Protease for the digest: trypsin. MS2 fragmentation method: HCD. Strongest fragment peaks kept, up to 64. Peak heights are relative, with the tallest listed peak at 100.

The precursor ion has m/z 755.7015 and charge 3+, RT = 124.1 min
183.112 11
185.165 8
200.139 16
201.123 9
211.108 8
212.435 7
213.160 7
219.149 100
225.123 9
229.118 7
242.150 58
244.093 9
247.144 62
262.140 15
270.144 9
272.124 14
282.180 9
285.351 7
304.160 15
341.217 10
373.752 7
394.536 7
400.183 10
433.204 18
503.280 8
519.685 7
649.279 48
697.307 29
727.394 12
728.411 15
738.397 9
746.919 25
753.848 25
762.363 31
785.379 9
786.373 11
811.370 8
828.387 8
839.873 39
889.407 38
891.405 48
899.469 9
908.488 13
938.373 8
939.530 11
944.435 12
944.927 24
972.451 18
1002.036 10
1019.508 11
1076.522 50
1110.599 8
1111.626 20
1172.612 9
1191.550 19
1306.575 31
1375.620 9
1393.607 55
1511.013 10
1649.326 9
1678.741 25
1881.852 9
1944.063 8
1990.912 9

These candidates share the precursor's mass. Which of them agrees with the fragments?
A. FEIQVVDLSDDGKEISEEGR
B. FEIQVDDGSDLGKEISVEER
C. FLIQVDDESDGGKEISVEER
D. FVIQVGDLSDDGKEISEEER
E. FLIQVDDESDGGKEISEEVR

Chosen: D (FVIQVGDLSDDGKEISEEER).

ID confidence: confident, 99%
Ion assignments: internal LS-H2O 183.112 | internal VI-CO 185.165 | internal LS 201.123 | internal VI 213.160 | a2 219.149 | internal DL 229.118 | internal IQ 242.150 | b2 247.144 | internal VGD 272.124 | y2 304.160 | internal VIQ 341.217 | internal QVGD 400.183 | y3 433.204 | y5 649.279 | y12^2 697.307 | y13^2 753.848 | y6 762.363 | y14^2 811.370 | y15^2 839.873 | y16^2 889.407 | y7 891.405 | y17-H2O^2 944.435 | y17-NH3^2 944.927 | y8 1019.508 | y9 1076.522 | y10 1191.550 | y11 1306.575 | y12 1393.607 | y15 1678.741